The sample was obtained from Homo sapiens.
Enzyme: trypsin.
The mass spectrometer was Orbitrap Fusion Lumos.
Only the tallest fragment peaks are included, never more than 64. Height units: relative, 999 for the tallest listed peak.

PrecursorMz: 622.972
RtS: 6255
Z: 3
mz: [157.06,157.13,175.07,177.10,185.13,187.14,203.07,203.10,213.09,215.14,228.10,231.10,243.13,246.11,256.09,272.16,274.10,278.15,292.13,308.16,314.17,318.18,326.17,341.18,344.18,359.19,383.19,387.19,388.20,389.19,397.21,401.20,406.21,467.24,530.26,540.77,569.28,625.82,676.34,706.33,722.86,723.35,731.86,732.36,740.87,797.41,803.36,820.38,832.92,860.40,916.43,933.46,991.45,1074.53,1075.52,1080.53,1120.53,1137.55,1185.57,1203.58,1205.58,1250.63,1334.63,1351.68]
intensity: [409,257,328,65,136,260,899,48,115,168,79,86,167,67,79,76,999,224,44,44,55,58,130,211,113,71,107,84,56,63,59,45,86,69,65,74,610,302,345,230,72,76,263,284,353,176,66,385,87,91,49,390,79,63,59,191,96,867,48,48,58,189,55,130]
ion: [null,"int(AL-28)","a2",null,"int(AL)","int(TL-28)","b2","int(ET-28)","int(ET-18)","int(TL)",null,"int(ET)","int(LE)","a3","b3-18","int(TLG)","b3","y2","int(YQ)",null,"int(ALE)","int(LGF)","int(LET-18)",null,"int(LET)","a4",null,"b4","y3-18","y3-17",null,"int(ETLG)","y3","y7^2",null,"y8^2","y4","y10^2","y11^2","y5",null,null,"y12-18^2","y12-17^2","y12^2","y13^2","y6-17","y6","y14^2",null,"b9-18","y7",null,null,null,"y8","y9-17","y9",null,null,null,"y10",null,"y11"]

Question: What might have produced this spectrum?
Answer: SDALETLGFLNHYQMK
Probability correct: 0.99
Also possible: none

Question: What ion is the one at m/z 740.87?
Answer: What appears at m/z 740.87 is y12^2, namely the last 12 residues (ETLGFLNHYQMK), charge 2+.

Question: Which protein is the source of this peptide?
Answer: Heterogeneous nuclear ribonucleoprotein L (HNRNPL, P14866), residues 553 to 568.

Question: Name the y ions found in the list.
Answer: y2, y3, y4, y5, y6, y7, y8, y9, y10, y11, y12, y13 and y14.